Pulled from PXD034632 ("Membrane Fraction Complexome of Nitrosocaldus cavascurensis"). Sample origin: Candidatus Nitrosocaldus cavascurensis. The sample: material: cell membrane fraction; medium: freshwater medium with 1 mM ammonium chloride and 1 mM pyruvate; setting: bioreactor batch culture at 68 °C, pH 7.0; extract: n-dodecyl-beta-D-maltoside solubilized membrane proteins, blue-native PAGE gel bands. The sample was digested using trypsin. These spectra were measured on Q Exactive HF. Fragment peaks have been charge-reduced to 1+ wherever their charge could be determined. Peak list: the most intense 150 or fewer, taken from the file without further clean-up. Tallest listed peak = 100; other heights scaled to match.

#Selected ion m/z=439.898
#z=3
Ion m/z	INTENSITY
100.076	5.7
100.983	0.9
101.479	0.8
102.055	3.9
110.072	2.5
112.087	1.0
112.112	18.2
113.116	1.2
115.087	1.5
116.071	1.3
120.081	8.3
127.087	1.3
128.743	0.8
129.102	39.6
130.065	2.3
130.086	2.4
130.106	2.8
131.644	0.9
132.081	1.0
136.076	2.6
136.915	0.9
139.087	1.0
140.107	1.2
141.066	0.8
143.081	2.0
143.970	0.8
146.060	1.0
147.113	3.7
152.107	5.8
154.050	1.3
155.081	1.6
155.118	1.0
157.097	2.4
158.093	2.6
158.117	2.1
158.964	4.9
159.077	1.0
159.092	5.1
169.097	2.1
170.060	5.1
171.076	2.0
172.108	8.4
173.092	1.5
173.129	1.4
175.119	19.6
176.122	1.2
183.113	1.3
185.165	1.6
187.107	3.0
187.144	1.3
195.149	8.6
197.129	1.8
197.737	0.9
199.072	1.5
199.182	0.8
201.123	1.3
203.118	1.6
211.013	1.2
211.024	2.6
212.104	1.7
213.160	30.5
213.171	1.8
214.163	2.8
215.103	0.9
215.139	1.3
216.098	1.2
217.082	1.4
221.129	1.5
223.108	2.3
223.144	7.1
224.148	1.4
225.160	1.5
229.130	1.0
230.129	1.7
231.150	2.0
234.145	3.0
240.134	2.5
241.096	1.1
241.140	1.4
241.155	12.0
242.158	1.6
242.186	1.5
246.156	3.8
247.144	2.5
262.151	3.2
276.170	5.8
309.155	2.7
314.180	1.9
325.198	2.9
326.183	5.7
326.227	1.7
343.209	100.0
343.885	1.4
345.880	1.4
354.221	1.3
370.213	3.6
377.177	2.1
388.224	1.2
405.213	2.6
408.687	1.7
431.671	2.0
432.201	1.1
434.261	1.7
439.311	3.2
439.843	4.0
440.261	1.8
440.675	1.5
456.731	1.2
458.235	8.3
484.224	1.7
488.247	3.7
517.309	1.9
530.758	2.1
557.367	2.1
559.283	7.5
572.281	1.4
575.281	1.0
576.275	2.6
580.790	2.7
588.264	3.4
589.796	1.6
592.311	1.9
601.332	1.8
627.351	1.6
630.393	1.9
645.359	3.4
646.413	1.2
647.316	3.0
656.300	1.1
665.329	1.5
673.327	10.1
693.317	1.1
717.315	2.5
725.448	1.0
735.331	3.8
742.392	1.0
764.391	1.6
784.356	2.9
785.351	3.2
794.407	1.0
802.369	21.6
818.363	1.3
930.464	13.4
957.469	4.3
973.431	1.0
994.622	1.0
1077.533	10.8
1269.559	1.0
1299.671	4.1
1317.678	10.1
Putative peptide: [+26.0157]-LTFKENTDPAR
Estimated confidence: very likely, 90%
Alternatives: -
PTMs: an acetaldehyde adduct on the N-terminus
Calculated monoisotopic mass: 1316.6725 Da
Intensity explained: 60%
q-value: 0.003
Protein's organism: Candidatus Nitrosocaldus
Precursor neutral mass: 1316.672 Da
Order taken from the database: none
Peak identities: 175.119 -> y1, 246.156 -> y2, 343.209 -> y3, 172.108 -> y3++, 458.235 -> y4, 559.283 -> y5, 673.327 -> y6, 802.369 -> y7, 930.464 -> y8, 1077.533 -> y9, 589.796 -> y10++, 140.107 -> b1, 241.155 -> b2, 388.224 -> b3, 645.359 -> b5, 488.247 -> b8++, 158.093 -> y1-NH3, 229.130 -> y2-NH3, 325.198 -> y3-H2O, 326.183 -> y3-NH3, 656.300 -> y6-NH3, 784.356 -> y7-H2O, 456.731 -> y8-H2O++, 530.758 -> y9-NH3++, 580.790 -> y10-H2O++, 223.144 -> b2-H2O, 370.213 -> b3-H2O, 627.351 -> b5-H2O, 314.180 -> b5-H2O++, 957.469 -> b8-H2O, 112.112 -> a1, 213.160 -> a2, 1317.678 -> prec, 169.097 -> internal PA, 199.072 -> internal TD-H2O, 216.098 -> internal NT, 217.082 -> internal TD, 276.170 -> internal FK, 405.213 -> internal FKE, 102.055 -> imm(E), 112.087 -> imm(R-NH3), 120.081 -> imm(F), 113.116 -> a1 isotope, 176.122 -> y1 isotope, 214.163 -> a2 isotope, 224.148 -> b2-H2O isotope, 242.158 -> b2 isotope